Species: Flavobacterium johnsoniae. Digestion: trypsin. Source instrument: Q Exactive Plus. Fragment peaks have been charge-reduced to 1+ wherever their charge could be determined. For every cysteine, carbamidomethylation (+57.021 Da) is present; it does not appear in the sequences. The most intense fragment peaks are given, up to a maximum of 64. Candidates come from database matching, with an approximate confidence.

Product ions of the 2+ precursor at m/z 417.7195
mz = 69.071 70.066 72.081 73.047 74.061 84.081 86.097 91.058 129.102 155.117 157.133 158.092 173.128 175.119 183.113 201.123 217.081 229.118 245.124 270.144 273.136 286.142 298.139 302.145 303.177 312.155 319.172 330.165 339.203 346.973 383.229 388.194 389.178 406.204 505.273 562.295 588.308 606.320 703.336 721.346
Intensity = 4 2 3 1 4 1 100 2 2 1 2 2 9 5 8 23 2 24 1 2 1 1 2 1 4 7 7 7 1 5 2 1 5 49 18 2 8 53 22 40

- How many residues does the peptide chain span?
  Peptide length = 8 residues.

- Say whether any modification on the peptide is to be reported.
  No, nothing to report.

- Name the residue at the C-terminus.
  Arginine (R)

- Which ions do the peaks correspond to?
  y1 +R 175.119
y3 +GS 319.172
y4 +S 406.204
y5 +V 505.273
y6 +T 606.320
y7 +D 721.346
b2 +ID 229.118
b3 +T 330.165
y1-NH3 158.092
y2-NH3 245.124
y3-NH3 302.145
y4-H2O 388.194
y4-NH3 389.178
y6-H2O 588.308
y7-H2O 703.336
b3-H2O 312.155
a2 201.123
DT internal 217.081
immonium V 72.081
immonium T 74.061
immonium L/I 86.097

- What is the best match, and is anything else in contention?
  IDTVSGSR
Certainty: 99%